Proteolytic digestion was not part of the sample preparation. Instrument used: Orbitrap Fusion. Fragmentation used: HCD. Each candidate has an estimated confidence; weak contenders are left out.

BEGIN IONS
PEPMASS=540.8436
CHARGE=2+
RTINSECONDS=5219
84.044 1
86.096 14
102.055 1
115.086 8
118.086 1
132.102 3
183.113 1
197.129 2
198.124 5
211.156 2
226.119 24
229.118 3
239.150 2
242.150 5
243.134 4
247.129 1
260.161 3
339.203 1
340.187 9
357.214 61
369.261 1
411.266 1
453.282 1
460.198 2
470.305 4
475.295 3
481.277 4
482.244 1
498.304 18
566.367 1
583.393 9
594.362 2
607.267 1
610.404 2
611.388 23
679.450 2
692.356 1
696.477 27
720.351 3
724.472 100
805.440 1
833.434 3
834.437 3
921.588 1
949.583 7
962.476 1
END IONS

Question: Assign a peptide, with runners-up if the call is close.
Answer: RVLELIPQI [high, 99%]

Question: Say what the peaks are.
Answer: 724.472 = b6, 357.214 = y3, 696.477 = a6, 226.119 = internal-PQ, 611.388 = b5, 498.304 = b4, 86.096 = imm L/I, 340.187 = y3-NH3, 583.393 = a5, 949.583 = b8, 242.150 = y2-H2O, 198.124 = internal-PQ-CO, 243.134 = y2-NH3, 470.305 = a4, 481.277 = b4-NH3, 132.102 = y1, 260.161 = y2, 475.295 = b8 2+, 594.362 = b5-NH3, 239.150 = b2-NH3, 921.588 = a8, 369.261 = b3, 411.266 = b7 2+, 84.044 = imm E-H2O, 339.203 = y3-H2O, 102.055 = imm E

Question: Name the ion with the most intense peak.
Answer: The signal at m/z 724.472 is annotated b6: the first 6 residues (RVLELI), charge 1+.

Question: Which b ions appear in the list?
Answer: b3, b4, b5, b6, b7 and b8.